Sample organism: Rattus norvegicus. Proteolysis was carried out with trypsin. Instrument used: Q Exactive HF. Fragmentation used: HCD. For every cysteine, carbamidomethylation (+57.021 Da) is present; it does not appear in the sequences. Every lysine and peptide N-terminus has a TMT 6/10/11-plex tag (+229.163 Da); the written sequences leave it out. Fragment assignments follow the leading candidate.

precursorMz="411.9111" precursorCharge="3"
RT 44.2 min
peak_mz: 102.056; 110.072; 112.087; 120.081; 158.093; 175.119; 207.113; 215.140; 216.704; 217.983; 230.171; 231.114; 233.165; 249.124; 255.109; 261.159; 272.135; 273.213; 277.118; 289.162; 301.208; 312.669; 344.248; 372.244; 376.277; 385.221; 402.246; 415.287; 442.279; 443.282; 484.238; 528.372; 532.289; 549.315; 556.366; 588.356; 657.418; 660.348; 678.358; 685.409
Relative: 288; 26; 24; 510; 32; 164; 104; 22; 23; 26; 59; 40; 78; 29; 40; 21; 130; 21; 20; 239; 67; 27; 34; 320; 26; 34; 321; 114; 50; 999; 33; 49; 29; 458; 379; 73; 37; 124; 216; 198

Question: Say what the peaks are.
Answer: 175.119 (y1 +R) | 289.162 (y2 +N) | 402.246 (y3 +L) | 549.315 (y4 +F) | 678.358 (y5 +E) | 301.208 (b1 +A) | 372.244 (b2 +A) | 443.282 (b3 +A) | 556.366 (b4 +L) | 685.409 (b5 +E) | 158.093 (y1-17) | 272.135 (y2-17) | 385.221 (y3-17) | 532.289 (y4-17) | 660.348 (y5-18) | 273.213 (a1) | 344.248 (a2) | 415.287 (a3) | 528.372 (a4) | 657.418 (a5) | 233.165 (internal FL-28) | 249.124 (internal EF-28) | 261.159 (internal FL) | 277.118 (internal EF) | 102.056 (E immonium) | 112.087 (R-17 immonium) | 120.081 (F immonium) | 230.171 (whole tag)

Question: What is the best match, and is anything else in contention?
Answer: AAALEFLNR, probability 99%